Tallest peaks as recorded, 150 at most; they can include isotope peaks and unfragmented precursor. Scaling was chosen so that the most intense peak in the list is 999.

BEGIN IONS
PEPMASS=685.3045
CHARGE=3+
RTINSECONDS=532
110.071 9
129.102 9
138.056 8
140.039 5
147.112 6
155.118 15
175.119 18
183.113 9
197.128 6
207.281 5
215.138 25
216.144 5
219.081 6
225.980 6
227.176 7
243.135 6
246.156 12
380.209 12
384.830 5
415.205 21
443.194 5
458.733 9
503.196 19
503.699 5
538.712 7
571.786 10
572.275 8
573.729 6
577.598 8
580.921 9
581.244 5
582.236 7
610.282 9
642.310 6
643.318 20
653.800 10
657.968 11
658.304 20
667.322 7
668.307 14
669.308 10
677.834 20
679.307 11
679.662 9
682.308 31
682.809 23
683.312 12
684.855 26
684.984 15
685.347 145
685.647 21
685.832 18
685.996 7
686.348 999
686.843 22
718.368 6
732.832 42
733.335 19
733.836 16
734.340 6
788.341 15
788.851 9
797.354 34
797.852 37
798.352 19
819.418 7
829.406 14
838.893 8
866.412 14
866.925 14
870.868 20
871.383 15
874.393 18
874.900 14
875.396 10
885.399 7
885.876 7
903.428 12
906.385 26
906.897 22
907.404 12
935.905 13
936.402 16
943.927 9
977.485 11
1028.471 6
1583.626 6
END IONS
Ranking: {"EIAM[Oxidation]ETGSSEEDVREEAR": 0.99}
Modified residues: oxidation on M4; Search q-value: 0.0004; Neutral mass: 2052.892 Da; Stretches of unproven order: E1-I2, S9-D12, V13-E16
Annotated peaks:
y1 175.119
a2 215.138
a2 iso1 216.144
b2 243.135
y2 246.156
y6++ 380.209
b4-H2O 443.194
y15+++ 580.921
y10++ 610.282
y5-NH3 643.318
y11++ 653.800
precursor-H2O+++ 679.307
y12++ 682.308
y12++ iso1 682.809
y12++ iso2 683.312
y13++ 732.832
y13++ iso1 733.335
y13++ iso2 733.836
y13++ iso3 734.340
y14-H2O++ 788.341
y14++ 797.354
y14++ iso1 797.852
y14++ iso2 798.352
y15++ 870.868
y16-CH4SO++ 874.393
y16-CH4SO++ iso1 874.900
y16-CH4SO++ iso2 875.396
y16++ 906.385

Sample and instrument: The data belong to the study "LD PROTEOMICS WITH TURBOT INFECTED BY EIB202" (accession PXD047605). The sample was prepared from Scophthalmus maximus. Sample conditions: material: liver lipid droplets; time: 48 hours post-injection; treatment: PBS injection (control). Digestion of the proteins employed trypsin. MS2 spectra: HCD, acquired on Q Exactive HF.